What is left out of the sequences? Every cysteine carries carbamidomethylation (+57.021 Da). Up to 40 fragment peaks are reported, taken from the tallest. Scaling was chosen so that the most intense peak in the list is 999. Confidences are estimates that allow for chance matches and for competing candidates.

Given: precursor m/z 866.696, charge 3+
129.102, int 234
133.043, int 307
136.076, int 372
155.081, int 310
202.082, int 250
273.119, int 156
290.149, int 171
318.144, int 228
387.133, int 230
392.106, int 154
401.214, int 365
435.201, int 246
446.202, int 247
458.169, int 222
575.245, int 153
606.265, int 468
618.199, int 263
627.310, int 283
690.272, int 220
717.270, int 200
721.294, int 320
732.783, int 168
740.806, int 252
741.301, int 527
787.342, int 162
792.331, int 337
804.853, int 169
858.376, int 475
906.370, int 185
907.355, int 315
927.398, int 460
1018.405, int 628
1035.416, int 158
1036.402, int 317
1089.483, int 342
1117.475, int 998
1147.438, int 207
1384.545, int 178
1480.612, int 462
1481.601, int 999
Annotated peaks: y3 +CQK = 435.201, y5 +GN = 606.265, y6 +N[+0.9840] = 721.294, y7 +A = 792.331, y8 +D = 907.355, y9 +E = 1036.402, y12 +GYQ = 1384.545, y13 +P = 1481.601, y13^2 = 741.301, y16^2 +ACV = 906.370, b5 = 401.214, b7 +PE = 627.310, b8 +C = 787.342, b9 +A = 858.376, b10 +C = 1018.405, b11 +V = 1117.475, y1-18 = 129.102, y10-17 = 1147.438, y13-17^2 = 732.783, a11 = 1089.483, PG internal = 155.081, SGG internal = 202.082, SGGA internal = 273.119, PGY internal = 318.144, PEC internal = 387.133, CAC internal = 392.106, PGYQ internal = 446.202, APEC internal = 458.169, PGYQE internal = 575.245, PECAC internal = 618.199, PGYQED internal = 690.272, PECACV internal = 717.270, C(cam) immonium = 133.043, Y immonium = 136.076
Interpretation: KSGGAPECACVPGYQEDAN[+0.9840]GNCQK (confidence 0.99)
Formula: C103H160N32O41S3
Calculated monoisotopic mass: 2597.0581 Da
Intensity explained: 87%
Cleavages seen: 13 of 23
Species: Homo sapiens

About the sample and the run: The analysed material came from Homo sapiens. The sample: clinical group: histologically normal; time: fetal; material: gut; extract: basic reversed-phase peptide fractionation; method: basic reversed-phase fractionation, LTQ Orbitrap Elite; fraction: 24. The protease here was trypsin. Fragmentation by HCD.